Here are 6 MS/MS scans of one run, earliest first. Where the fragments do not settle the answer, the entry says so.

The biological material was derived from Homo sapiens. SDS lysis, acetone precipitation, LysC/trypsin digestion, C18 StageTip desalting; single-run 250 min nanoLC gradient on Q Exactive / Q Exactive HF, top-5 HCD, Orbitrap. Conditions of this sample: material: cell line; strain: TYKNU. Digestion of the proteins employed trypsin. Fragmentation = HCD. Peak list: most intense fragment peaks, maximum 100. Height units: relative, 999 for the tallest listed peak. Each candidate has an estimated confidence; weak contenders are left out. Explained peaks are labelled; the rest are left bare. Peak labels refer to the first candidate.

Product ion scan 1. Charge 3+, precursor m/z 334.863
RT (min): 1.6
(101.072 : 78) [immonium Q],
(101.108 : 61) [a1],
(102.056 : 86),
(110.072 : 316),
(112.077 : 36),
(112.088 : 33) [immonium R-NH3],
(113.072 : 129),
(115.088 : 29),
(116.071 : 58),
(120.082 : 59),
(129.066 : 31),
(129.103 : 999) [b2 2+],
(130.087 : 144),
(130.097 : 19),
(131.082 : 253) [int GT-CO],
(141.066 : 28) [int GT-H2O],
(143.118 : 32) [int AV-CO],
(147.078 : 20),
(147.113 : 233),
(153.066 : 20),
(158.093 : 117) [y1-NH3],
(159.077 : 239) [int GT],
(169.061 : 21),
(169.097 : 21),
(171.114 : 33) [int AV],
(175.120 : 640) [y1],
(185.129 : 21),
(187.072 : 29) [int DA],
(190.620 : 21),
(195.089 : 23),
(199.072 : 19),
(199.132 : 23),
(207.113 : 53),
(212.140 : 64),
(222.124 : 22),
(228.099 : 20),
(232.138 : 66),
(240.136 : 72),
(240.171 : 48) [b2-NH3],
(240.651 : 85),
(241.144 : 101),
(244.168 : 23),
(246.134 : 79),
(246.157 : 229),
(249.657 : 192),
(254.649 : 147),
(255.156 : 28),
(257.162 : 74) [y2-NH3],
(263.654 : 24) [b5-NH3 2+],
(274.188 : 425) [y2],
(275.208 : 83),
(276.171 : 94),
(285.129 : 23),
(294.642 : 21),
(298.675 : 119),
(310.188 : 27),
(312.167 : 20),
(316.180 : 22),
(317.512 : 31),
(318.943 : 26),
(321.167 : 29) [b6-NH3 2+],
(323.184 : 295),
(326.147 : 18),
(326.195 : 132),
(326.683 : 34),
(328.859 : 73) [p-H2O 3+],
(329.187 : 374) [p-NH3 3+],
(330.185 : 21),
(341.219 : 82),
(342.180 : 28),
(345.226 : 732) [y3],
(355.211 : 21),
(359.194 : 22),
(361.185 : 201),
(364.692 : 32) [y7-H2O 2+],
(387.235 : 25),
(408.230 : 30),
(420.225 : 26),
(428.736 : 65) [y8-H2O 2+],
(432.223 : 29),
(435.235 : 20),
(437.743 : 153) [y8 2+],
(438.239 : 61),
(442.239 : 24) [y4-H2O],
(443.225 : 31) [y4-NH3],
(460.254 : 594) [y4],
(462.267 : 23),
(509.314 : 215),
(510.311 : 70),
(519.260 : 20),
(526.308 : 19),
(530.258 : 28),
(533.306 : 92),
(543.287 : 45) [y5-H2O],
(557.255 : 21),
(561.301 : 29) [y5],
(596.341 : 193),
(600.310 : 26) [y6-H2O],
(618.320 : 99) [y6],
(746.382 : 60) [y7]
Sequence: KKQGTDAVR, high
Matched intensity: 54%
Protein's organism: Homo sapiens
Measured neutral mass: 1001.567 Da
Order taken from the database: none

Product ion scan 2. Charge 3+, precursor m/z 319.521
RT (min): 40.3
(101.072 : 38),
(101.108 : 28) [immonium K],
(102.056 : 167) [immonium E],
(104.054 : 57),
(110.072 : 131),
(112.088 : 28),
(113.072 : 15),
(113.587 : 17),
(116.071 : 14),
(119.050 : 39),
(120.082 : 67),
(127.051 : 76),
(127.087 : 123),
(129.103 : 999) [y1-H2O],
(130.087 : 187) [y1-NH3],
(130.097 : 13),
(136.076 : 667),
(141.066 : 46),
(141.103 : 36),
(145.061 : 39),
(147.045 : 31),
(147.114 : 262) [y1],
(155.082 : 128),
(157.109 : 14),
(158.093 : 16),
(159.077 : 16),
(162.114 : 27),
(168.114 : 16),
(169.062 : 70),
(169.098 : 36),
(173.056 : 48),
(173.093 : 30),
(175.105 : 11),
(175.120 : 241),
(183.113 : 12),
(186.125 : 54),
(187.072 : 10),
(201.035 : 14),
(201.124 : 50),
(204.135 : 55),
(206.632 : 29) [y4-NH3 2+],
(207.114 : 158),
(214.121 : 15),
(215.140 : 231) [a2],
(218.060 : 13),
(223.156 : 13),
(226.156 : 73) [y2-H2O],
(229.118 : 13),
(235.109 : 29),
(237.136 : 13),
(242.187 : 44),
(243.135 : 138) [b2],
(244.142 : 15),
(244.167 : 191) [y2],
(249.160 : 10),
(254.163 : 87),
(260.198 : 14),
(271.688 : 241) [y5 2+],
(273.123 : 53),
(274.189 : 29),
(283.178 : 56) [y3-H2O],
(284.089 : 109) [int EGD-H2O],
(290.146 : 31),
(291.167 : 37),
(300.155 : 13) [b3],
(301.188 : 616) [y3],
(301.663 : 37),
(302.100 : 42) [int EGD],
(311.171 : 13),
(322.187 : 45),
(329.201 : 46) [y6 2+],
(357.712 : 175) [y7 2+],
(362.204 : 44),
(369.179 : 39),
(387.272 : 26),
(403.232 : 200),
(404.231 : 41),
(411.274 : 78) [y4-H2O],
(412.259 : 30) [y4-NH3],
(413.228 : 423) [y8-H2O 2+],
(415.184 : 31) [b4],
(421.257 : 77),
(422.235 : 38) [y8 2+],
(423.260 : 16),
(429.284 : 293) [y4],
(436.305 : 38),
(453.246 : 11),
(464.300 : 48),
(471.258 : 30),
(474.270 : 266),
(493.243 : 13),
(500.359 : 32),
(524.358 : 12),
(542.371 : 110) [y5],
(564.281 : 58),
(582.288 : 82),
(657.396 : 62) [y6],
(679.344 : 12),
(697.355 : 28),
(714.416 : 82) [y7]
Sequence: IEGDLKGPK, low; alternatively LEGDLKGPK, low
Measured neutral mass: 955.541 Da

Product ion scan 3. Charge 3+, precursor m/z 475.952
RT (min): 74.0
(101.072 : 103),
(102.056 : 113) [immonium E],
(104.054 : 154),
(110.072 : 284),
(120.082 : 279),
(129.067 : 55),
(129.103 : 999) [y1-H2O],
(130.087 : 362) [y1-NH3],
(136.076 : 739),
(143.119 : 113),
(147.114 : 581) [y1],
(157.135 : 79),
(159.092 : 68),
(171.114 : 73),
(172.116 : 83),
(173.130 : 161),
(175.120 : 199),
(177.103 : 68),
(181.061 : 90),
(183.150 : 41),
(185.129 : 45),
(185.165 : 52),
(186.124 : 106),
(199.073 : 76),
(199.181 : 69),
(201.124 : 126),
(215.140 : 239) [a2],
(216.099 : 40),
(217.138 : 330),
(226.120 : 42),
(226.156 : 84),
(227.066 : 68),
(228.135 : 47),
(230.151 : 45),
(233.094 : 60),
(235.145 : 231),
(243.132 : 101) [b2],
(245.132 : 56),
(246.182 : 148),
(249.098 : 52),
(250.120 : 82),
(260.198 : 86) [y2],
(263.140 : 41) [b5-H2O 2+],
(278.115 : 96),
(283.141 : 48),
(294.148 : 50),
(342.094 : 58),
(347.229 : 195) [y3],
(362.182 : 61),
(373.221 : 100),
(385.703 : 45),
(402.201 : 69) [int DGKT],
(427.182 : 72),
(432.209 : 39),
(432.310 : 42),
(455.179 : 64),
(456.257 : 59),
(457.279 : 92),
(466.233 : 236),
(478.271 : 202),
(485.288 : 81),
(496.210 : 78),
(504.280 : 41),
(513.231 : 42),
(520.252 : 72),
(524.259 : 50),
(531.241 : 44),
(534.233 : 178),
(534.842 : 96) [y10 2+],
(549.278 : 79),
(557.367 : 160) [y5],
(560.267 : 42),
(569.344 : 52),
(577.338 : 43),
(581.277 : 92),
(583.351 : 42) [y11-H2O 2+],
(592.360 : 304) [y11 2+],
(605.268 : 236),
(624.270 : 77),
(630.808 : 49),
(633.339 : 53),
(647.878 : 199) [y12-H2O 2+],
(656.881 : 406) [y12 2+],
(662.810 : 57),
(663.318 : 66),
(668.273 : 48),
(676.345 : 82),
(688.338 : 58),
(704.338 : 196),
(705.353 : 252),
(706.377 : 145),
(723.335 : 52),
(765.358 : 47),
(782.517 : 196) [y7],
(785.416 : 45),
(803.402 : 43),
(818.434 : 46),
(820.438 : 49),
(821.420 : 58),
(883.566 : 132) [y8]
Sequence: IEDGKTPKPLSLK, high
Matched intensity: 35%
Protein's organism: Homo sapiens
Measured neutral mass: 1424.834 Da
Order taken from the database: G4-K5, P7-K8, P9-L10

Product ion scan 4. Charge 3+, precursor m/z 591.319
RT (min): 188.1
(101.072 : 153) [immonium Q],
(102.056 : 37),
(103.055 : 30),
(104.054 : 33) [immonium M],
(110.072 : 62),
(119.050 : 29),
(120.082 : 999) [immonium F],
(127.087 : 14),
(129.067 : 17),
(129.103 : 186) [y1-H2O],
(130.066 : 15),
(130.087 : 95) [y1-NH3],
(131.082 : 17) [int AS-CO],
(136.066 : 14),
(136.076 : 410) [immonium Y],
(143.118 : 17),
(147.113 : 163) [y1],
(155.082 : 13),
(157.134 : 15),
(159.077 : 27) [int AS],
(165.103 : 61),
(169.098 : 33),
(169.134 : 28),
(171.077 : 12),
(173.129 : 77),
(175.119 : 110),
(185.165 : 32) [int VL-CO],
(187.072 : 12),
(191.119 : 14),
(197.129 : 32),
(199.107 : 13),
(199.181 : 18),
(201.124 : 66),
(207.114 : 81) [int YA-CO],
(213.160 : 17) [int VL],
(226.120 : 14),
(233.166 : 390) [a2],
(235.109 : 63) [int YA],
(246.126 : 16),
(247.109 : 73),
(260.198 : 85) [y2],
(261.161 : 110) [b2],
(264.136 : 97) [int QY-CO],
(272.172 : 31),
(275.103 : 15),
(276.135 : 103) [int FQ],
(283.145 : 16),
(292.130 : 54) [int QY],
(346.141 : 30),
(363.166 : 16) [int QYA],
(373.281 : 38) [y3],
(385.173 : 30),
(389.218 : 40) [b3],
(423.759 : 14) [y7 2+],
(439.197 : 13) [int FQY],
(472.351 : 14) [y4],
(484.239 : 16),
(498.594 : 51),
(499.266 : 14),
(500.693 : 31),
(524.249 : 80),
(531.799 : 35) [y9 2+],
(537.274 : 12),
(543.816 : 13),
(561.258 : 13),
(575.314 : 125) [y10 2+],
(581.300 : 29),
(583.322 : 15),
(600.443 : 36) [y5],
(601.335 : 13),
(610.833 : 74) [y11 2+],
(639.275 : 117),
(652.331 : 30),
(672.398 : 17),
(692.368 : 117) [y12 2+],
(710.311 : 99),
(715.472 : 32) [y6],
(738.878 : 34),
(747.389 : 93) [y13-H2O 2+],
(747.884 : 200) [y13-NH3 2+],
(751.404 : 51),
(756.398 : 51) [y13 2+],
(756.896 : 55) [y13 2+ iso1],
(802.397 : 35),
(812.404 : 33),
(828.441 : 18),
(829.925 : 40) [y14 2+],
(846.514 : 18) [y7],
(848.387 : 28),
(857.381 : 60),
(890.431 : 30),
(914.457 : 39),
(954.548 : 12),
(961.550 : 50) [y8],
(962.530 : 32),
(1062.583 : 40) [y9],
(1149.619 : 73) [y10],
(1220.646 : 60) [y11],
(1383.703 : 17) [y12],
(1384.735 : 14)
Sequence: LFQYASTDMDKVLLK, high
Matched intensity: 70%
Measured neutral mass: 1770.935 Da
Order taken from the database: none

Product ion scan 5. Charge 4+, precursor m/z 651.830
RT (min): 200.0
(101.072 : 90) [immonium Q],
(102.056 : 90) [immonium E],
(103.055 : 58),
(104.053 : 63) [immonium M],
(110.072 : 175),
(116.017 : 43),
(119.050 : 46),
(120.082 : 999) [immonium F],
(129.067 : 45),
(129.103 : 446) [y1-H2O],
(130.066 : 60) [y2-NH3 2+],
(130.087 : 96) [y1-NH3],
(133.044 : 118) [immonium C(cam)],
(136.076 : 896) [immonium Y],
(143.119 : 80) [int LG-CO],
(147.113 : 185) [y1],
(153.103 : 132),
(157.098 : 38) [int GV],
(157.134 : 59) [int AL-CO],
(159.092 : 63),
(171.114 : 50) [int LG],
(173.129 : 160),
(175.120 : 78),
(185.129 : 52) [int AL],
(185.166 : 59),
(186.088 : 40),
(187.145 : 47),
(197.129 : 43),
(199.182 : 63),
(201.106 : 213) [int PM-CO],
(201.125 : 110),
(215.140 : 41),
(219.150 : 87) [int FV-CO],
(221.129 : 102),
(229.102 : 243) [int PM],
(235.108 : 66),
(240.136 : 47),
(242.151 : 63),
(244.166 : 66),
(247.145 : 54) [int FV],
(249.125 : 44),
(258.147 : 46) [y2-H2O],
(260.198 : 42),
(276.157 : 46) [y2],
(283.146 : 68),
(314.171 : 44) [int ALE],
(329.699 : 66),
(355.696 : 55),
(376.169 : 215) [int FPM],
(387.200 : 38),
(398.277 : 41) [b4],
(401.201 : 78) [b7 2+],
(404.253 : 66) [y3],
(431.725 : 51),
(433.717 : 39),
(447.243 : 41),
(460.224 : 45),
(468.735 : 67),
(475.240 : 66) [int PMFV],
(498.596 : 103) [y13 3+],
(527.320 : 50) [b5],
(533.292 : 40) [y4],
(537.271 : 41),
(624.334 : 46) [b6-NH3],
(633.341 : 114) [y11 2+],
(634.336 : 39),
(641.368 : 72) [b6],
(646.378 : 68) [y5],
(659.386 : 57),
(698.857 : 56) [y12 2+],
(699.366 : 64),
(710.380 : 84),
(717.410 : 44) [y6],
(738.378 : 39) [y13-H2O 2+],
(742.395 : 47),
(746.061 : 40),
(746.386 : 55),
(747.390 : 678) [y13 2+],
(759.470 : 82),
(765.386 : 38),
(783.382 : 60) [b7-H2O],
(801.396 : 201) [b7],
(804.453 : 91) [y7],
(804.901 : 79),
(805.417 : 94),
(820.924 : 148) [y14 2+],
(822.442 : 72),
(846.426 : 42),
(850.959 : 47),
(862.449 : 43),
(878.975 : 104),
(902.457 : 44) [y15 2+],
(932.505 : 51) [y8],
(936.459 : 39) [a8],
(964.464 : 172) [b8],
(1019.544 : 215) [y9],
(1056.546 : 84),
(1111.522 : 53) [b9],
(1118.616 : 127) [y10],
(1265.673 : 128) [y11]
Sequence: KLGVENC(+57.02)YFPMFVSQSALEKEK, high
Matched intensity: 69%
Protein's organism: Homo sapiens
Measured neutral mass: 2603.291 Da
Order taken from the database: K1-V4

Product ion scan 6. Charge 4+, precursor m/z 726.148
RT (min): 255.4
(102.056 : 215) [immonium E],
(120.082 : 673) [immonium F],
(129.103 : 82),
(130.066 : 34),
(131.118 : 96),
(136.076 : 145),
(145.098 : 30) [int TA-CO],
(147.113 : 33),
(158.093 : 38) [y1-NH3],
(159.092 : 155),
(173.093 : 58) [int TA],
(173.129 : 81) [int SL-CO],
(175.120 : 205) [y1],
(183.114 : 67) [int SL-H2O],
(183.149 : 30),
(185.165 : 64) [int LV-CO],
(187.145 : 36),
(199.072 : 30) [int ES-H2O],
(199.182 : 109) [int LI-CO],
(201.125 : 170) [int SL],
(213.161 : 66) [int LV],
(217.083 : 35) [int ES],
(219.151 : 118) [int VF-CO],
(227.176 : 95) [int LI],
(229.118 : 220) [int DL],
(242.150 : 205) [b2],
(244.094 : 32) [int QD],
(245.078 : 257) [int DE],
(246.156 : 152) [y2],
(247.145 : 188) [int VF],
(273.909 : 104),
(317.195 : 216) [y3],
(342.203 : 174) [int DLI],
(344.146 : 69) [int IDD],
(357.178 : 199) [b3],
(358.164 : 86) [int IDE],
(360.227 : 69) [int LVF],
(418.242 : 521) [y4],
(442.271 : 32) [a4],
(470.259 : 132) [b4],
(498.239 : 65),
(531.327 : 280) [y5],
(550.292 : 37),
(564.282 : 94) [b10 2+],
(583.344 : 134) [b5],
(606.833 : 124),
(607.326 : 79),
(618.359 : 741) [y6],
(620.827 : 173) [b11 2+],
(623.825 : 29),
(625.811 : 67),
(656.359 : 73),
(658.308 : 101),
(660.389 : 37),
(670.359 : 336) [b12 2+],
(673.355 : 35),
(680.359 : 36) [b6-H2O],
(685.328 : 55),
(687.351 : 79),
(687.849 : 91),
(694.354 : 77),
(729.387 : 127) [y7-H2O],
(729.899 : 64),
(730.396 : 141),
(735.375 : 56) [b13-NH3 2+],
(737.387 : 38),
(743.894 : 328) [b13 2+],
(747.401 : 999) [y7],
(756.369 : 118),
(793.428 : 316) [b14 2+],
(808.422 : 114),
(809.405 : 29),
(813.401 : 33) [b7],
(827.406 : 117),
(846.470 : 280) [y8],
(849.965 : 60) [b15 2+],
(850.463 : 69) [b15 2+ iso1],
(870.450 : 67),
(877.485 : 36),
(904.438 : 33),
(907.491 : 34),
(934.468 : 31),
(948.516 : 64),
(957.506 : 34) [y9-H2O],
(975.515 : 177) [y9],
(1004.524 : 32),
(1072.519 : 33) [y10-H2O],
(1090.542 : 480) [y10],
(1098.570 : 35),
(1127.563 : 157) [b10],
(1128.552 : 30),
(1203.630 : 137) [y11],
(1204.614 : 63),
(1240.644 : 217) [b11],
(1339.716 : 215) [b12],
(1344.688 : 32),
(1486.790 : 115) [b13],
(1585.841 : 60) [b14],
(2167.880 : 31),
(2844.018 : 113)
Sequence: IQDLIDDKDALVFVLIDEVESLTAAR, high
Matched intensity: 78%
Protein's organism: Homo sapiens
Measured neutral mass: 2900.563 Da
Order taken from the database: I1-Q2, K8-A10